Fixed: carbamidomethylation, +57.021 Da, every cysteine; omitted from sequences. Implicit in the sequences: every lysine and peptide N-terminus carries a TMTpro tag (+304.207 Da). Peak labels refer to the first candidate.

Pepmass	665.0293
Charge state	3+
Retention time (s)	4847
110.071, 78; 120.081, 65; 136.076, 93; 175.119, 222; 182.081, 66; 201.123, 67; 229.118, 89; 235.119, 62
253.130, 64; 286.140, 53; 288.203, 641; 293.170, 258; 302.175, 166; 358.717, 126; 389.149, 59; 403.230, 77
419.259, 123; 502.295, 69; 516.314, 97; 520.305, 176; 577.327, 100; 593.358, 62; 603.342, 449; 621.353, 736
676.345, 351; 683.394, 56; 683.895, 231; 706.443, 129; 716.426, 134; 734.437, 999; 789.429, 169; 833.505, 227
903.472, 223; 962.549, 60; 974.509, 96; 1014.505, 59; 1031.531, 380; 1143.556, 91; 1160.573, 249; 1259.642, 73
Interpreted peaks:
  175.12 y_1 +R
  288.20 y_2 +L
  403.23 y_3 +D
  516.31 y_4 +L
  676.35 y_5 +C
  789.43 y_6 +L
  903.47 y_7 +N
  974.51 y_8 +A
  1031.53 y_9 +G
  1160.57 y_10 +E
  1259.64 y_11 +V
  419.26 b_1 +N
  520.31 b_2 +T
  621.35 b_3 +T
  734.44 b_4 +L
  833.51 b_5 +V
  962.55 b_6 +E
  1014.51 y_9-NH3
  1143.56 y_10-NH3
  502.30 b_2-H2O
  603.34 b_3-H2O
  716.43 b_4-H2O
  593.36 a_3
  706.44 a_4
  201.12 internal-VE-CO
  229.12 internal-VE
  286.14 internal-VEG
  389.15 internal-CLD
Ranking:
1. NTTLVEGANLCLDLR (0.99)
PTMs: only the fixed ones
Elemental formula: C78[13C]7H146N22[15N]2O28S
Matched intensity: 82%
Cleavages seen: 14 of 14
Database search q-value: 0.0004
Protein match: Neuronal membrane glycoprotein M6-a (Gpm6a, P35802)
Location: 164-178
Residues whose order the peaks leave open: none

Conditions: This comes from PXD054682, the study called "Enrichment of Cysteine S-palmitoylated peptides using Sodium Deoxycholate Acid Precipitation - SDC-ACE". Species listed for the study: Acyrthosiphon pisum and Mus musculus. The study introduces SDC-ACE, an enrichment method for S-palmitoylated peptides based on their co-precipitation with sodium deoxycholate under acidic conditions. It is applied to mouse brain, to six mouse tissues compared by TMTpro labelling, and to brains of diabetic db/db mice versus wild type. The sample: material: tissue membrane protein fraction (pooled TMT mix of six tissues); tmt channels: kidney, heart, brain, liver, brown adipose tissue, white adipose tissue (2 replicates each), tissue mixture; extract: SDC-ACE enriched de-palmitoylated peptides; method: TMTpro labelling, high pH RP fractionation, Orbitrap Exploris 480, HCD; fraction: high pH fraction 04. Digestion of the proteins employed trypsin. These are HCD spectra.